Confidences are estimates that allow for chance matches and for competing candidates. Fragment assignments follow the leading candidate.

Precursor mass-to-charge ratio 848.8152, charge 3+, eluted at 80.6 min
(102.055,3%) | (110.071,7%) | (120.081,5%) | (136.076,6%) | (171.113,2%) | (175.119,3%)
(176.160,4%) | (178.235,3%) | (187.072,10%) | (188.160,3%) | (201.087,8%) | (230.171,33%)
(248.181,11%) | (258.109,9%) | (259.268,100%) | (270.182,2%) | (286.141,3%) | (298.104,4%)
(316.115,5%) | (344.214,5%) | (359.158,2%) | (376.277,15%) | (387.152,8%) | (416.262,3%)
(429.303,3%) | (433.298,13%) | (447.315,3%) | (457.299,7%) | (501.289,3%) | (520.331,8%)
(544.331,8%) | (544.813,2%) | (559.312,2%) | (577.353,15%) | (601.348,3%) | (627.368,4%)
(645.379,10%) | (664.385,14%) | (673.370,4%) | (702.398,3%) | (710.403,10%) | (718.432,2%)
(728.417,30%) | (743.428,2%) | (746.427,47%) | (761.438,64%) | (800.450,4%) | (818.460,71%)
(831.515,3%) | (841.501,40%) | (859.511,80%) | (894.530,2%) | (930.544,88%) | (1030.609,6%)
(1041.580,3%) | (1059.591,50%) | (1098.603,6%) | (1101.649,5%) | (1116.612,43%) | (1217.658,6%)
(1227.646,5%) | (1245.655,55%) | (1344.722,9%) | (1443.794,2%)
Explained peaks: 930.54: b7, 859.51: b6, 818.46: y7, 761.44: y6, 1245.66: b10, 1059.59: b8, 746.43: b5, 1116.61: b9, 841.50: b6-H2O, 230.17: intact tag, 728.42: b5-H2O, 577.35: y4, 376.28: y1, 664.39: y5, 433.30: y2, 645.38: b4, 187.07: EG internal, 1344.72: b11, 258.11: AEG internal, 520.33: y3, 201.09: AE internal, 544.33: b3, 387.15: AEGE internal, 457.30: b2, 1030.61: y9, 1217.66: a10, 1098.60: b9-H2O, 316.12: EGE internal, 1101.65: y10, 344.21: b1, 1227.65: b10-H2O, 298.10: EGE-H2O internal, 800.45: y7-H2O, 627.37: b4-H2O, 102.06: E immonium, 429.30: a2, 831.52: a6, 286.14: GEV internal, 1041.58: b8-H2O, 171.11: VA internal, 1443.79: b12, 270.18: VVA internal, 718.43: a5, 743.43: y14++
Assignment: (tmt)-NISTTIAEGEVVAVIGPSGSGK(tmt) - 0.99
Chemical formula: C105[13C]8H192N26[15N]2O37
Precursor error: +1.0 ppm
Backbone bonds with an ion: 20 of 21
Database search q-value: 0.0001

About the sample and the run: The biological source of the sample is Bacillus subtilis PY79. Sample conditions: strain: PY79; material: mature spores; extract: high pH reversed-phase peptide fraction; fraction: 4. Peptides were generated by digestion with trypsin. Measured on Orbitrap Fusion.